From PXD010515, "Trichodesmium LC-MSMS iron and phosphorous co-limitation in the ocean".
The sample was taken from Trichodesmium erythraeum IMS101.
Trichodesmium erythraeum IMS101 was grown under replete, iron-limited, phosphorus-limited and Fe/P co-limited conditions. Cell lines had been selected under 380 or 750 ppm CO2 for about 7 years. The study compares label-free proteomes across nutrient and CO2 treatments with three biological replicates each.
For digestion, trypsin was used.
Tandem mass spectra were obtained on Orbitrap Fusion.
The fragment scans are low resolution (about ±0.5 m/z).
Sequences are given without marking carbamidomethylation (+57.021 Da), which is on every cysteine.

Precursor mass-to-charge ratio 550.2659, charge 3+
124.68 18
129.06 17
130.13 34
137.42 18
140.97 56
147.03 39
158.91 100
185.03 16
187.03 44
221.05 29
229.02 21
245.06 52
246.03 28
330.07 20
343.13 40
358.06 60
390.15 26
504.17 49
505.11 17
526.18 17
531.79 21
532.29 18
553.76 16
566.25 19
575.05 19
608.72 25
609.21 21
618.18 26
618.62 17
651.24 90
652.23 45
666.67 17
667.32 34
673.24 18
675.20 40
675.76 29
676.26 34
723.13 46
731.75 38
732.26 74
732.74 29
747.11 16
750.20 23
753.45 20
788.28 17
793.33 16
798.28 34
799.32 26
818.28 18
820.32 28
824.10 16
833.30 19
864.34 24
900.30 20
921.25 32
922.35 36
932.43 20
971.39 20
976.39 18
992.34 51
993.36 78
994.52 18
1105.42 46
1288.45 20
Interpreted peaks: no assignments
Leading candidate: no peptide assigned
Observed mass: 1647.776 Da